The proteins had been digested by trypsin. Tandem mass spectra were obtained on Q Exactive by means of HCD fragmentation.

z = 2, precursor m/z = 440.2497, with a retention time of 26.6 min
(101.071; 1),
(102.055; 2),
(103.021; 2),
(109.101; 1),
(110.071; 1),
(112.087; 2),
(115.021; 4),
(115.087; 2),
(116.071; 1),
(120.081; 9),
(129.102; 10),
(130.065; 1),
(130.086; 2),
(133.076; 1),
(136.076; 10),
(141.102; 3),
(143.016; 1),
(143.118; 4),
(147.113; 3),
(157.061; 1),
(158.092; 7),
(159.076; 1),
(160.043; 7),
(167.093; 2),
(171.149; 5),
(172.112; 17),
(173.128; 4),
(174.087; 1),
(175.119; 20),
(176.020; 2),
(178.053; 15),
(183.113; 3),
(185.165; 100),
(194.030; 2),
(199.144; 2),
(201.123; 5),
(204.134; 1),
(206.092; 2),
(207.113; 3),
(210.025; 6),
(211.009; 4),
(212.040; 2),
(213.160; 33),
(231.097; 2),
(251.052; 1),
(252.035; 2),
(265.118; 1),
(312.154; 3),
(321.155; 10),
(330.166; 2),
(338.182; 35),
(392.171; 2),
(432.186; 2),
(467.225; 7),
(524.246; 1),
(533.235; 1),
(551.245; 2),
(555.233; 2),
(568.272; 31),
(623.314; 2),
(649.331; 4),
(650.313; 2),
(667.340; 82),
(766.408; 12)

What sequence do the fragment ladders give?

A neutral mass of 878.485 Da follows from the precursor at m/z 440.2497 with charge 2+.

The y series goes from the C-terminus, and its starting value is water plus a proton (19.018):
y1 175.119: +156.101 = R
y2 338.182: +163.063 = Y
y3 467.225: +129.043 = E
y4 568.272: +101.047 = T
y5 667.340: +99.068 = V
y6 766.408: +99.068 = V
End of the y ladder to MH+: 113.08 = L/I

Match = LVVTEYR, mass (calc.) = 878.486 Da. The ladders do not distinguish L from I.

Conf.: almost certain, 99%
Peaks accounted for: 175.12 [y(1)+] | 338.18 [y(2)+] | 467.23 [y(3)+] | 568.27 [y(4)+] | 667.34 [y(5)+] | 766.41 [y(6)+] | 213.16 [b(2)+] | 158.09 [y(1)-NH3+] | 321.16 [y(2)-NH3+] | 551.25 [y(4)-NH3+] | 649.33 [y(5)-H2O+] | 650.31 [y(5)-NH3+] | 185.17 [a(2)+] | 171.15 [internal-VV-CO] | 173.13 [internal-VT-CO] | 183.11 [internal-VT-H2O] | 199.14 [internal-VV] | 201.12 [internal-VT] | 231.10 [internal-TE] | 312.15 [internal-VTE-H2O] | 330.17 [internal-VTE] | 102.06 [imm. E] | 112.09 [imm. R-NH3] | 136.08 [imm. Y]